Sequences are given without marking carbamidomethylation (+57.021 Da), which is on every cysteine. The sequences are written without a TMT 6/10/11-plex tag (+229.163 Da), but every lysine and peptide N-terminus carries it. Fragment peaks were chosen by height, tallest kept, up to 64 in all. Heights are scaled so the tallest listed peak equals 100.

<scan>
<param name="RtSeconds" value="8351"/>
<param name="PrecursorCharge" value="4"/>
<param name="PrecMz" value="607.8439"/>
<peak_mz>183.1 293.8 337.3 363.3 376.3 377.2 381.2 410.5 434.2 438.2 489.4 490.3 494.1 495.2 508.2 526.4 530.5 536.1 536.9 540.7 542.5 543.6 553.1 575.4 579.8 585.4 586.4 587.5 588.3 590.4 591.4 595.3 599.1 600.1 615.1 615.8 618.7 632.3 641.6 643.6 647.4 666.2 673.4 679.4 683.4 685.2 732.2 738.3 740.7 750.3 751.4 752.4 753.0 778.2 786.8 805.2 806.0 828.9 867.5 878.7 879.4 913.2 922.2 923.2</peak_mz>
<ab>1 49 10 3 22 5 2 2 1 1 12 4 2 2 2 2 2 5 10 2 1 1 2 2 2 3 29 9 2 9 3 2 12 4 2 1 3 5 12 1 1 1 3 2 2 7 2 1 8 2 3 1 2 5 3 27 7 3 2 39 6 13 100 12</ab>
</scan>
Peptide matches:
1. FVVYEVLREDEFSPLK (prob. 99%)
Mods: only the fixed ones
Formula: C109[13C]8H180N22[15N]2O31
Theoretical neutral mass: 2427.3455 Da
Share of listed intensity explained: 66%
Protein match: UDP-N-acetylhexosamine pyrophosphorylase (UAP1, Q16222)
Position in protein: 392-407
Species: Homo sapiens
Stretches of unproven order: F1-V3, Y4-D10
Explained peaks:
ion	m/z
y3++	293.8
y4++	337.3
y1	376.3
y2	489.4
y2 isotope	490.3
b3	575.4
y3	586.4
y3 isotope	587.5
y4	673.4
b10++	740.7
b11++	805.2
b12++	878.7
b13-H2O++	913.2
b13++	922.2

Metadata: Derived from Homo sapiens. Experimental condition: fraction: 18. Digested with trypsin. Instrument: Orbitrap Fusion Lumos, CID. Expect fragment mass errors of up to 0.5 m/z.